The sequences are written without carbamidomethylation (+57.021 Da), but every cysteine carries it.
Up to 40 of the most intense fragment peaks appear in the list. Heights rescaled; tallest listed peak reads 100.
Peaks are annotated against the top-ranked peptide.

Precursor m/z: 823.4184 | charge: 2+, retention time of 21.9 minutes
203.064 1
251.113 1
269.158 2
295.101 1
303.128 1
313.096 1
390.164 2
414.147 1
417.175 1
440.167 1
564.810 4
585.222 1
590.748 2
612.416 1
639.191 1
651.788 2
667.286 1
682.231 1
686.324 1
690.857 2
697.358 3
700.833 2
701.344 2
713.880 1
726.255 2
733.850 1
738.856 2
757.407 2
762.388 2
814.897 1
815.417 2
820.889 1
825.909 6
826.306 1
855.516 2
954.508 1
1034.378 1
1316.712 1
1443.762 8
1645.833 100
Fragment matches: none
What it could be: unassigned

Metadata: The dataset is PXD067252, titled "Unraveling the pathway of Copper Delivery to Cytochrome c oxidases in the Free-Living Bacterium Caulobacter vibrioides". The biological source of the sample is Caulobacter vibrioides NA1000. Proteins were proteolysed with trypsin. MS used: timsTOF Pro.